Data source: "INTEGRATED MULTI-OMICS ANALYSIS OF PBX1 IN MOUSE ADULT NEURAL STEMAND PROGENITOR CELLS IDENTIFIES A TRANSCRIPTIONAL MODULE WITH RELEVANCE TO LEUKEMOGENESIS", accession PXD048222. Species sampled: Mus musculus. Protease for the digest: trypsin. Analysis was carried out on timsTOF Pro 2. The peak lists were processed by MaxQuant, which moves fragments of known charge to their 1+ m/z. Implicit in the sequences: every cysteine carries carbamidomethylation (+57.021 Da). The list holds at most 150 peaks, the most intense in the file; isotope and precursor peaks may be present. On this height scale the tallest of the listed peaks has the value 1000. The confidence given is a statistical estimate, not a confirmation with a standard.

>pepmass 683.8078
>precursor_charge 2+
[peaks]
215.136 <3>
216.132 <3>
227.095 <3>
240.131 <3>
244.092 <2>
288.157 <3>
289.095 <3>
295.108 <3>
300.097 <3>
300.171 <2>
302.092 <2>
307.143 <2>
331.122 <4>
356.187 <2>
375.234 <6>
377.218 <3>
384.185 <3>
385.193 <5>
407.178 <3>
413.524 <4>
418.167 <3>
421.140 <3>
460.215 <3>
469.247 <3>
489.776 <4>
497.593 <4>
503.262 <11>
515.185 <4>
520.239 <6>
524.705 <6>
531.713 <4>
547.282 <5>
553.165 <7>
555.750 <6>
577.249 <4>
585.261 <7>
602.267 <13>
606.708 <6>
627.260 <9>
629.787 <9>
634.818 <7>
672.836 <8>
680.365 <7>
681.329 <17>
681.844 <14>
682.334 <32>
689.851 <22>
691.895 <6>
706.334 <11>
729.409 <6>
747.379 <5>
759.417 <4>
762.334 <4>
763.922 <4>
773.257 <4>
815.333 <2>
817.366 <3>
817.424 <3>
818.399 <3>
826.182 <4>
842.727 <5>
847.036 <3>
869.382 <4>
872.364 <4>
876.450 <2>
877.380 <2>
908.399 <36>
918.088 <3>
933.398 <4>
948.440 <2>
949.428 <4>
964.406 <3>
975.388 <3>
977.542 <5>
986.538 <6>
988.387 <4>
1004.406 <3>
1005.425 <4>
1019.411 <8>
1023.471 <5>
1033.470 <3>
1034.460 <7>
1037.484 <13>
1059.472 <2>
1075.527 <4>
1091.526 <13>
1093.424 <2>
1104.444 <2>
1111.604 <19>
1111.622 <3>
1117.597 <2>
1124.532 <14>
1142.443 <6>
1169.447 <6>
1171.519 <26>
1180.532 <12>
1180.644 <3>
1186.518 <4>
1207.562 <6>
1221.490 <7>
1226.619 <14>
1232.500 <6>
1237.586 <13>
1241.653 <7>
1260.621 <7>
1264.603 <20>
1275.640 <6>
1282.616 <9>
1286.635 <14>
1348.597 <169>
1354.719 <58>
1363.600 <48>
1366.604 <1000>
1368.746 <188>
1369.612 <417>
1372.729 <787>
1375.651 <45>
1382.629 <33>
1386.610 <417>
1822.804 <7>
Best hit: EGGSKSDSEDVTR
Match probability: 90%
Calculated monoisotopic mass: 1365.6008 Da
Precursor error: +0.2 ppm
Backbone bonds with an ion: 7 of 12
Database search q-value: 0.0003
Source protein: Homeobox protein Meis1 (Meis1, Q60954)
Species: Mus musculus
Fragment matches:
244.092  b(3)
331.122  b(4)
375.234  y(3)
602.267  y(5)-NH3
706.334  y(6)
908.399  y(8)
1180.532  y(11)
1237.586  y(12)
1366.604  prec